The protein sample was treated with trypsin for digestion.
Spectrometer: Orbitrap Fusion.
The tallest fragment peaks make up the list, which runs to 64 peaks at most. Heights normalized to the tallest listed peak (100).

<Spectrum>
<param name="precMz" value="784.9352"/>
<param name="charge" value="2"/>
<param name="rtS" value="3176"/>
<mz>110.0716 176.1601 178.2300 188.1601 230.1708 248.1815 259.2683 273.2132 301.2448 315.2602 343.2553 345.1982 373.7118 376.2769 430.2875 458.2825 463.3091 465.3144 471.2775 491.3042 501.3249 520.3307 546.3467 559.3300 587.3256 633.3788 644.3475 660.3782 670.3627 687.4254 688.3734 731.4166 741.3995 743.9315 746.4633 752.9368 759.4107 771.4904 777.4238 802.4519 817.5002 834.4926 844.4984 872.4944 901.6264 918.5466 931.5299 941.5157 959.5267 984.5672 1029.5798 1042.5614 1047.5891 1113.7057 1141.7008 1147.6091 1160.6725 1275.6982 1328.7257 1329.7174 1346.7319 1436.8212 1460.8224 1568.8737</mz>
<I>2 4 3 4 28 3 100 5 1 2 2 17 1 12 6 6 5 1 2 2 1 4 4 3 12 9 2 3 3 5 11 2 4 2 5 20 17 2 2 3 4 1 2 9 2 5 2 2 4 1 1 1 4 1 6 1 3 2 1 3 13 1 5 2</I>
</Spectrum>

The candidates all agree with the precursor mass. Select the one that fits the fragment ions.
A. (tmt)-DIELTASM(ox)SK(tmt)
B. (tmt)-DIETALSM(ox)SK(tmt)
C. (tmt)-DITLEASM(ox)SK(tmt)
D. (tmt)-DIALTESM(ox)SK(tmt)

B fits best. The matched b and y ions number 7 for A, 9 for B, 7 for C and 6 for D.

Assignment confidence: very high
Fragment ions:
230.1708 → tag ion
345.1982 → b1+
376.2769 → y1+
430.2875 → a2+
458.2825 → b2+
463.3091 → y2+
546.3467 → y3-CH4SO+
559.3300 → a3+
587.3256 → b3+
633.3788 → y4-CH4SO+
660.3782 → a4+
670.3627 → b4-H2O+
688.3734 → b4+
731.4166 → a5+
741.3995 → b5-H2O+
746.4633 → y5-CH4SO+
752.9368 → prec-CH4SO++
759.4107 → b5+
817.5002 → y6-CH4SO+
844.4984 → a6+
872.4944 → b6+
918.5466 → y7-CH4SO+
931.5299 → a7+
941.5157 → b7-H2O+
959.5267 → b7+
1042.5614 → b8-CH4SO+
1047.5891 → y8-CH4SO+
1160.6725 → y9-CH4SO+
1568.8737 → prec+